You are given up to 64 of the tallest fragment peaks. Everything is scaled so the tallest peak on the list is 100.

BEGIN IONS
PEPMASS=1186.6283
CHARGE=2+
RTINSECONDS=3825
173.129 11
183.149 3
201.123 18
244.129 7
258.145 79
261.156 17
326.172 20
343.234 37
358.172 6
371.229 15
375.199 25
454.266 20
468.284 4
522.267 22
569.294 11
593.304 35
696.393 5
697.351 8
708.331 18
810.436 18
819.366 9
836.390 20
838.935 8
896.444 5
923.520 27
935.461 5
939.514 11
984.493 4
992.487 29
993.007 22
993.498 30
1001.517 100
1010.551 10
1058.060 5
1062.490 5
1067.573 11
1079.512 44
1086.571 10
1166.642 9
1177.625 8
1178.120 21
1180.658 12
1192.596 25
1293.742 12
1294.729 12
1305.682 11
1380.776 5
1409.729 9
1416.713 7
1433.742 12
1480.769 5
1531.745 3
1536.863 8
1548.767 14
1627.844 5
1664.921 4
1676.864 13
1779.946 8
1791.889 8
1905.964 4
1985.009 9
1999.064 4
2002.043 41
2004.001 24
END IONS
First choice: SLGIPLDKDQLLSGVQDAFNNK (prob. 99%)
Mods: none | Formula: C104H170N28O35 | Calculated mass: 2371.2383 Da | Error: +1.6 ppm | Share of listed intensity explained: 84% | Bonds covered: 19 of 21 | Protein: Peptidyl-prolyl cis-trans isomerase (fkpA, A0A6L9JSC1) | Taxon: Photorhabdus laumondii | Neutral mass: 2371.242 Da
Matched peaks:
y2: 261.16
y3: 375.20
y4: 522.27
y5: 593.30
y6: 708.33
y7: 836.39
y8: 935.46
y9: 992.49
y10: 1079.51
y11: 1192.60
y12: 1305.68
y13: 1433.74
y14: 1548.77
y15: 1676.86
y15²⁺: 838.94
y16: 1791.89
y16²⁺: 896.44
y18²⁺: 1001.52
y19²⁺: 1058.06
y20²⁺: 1086.57
b2: 201.12
b3: 258.15
b4: 371.23
b5: 468.28
b7: 696.39
b9: 939.51
b10: 1067.57
b11: 1180.66
b12: 1293.74
b13: 1380.78
b15: 1536.86
b16: 1664.92
b17: 1779.95
y2-NH3: 244.13
y3-NH3: 358.17
y7-NH3: 819.37
y10-NH3: 1062.49
y13-NH3: 1416.71
y14-NH3: 1531.75
y18-NH3: 1985.01
y18-NH3²⁺: 993.01
a2: 173.13
a4: 343.23
precursor-H2O²⁺: 1177.63
precursor-NH3²⁺: 1178.12
PLD internal: 326.17
PLDK internal: 454.27
PLDKD internal: 569.29
PLDKDQ internal: 697.35
y18-NH3²⁺ M+1: 993.50
b12 M+1: 1294.73

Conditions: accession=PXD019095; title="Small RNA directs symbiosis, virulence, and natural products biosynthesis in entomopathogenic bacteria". Species of origin: Photorhabdus laumondii. The protease here was trypsin. The spectra were recorded on Q Exactive.